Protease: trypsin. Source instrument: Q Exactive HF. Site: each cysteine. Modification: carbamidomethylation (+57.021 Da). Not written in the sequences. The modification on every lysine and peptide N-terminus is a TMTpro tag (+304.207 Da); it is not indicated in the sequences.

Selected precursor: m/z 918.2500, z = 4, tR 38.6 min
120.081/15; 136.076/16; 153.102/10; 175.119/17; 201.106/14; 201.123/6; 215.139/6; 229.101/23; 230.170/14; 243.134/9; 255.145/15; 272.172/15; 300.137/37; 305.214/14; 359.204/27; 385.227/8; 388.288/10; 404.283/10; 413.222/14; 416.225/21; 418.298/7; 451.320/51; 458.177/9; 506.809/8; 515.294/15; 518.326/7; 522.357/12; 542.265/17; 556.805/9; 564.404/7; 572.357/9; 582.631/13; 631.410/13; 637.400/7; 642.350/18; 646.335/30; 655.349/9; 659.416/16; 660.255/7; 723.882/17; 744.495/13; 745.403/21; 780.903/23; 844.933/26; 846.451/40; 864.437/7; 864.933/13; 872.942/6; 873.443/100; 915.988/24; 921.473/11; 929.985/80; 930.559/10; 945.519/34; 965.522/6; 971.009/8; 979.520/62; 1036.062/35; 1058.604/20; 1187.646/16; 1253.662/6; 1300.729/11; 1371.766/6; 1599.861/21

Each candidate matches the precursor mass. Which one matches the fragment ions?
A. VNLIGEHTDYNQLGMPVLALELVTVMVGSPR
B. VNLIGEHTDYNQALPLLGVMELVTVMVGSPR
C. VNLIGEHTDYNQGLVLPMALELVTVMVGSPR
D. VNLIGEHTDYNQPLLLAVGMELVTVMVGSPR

Final answer: C, VNLIGEHTDYNQGLVLPMALELVTVMVGSPR. Matched fragment ions of the b and y series: 23 for A, 20 for B, 27 for C and 20 for D.

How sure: near certain
Explained peaks: 175.119 y1; 272.172 y2; 359.204 y3; 416.225 y4; 515.294 y5; 646.335 y6; 745.403 y7; 846.451 y8; 945.519 y9; 1058.604 y10; 1187.646 y11; 1300.729 y12; 1371.766 y13; 1599.861 y15; 404.283 b1; 518.326 b2; 631.410 b3; 744.495 b4; 930.559 b6; 642.350 b9++; 723.882 b10++; 780.903 b11++; 844.933 b12++; 873.443 b13++; 929.985 b14++; 979.520 b15++; 1036.062 b16++; 255.145 y2-NH3; 864.437 b13-H2O++; 864.933 b13-NH3++; 921.473 b14-NH3++; 971.009 b15-NH3++; 201.106 PM-CO internal; 201.123 VT internal; 215.139 LE-CO internal; 229.101 PM internal; 243.134 LE internal; 300.137 PMA internal; 413.222 LPMA internal; 542.265 PMALE internal; 655.349 PMALEL internal; 136.076 Y immonium; 305.214 whole tag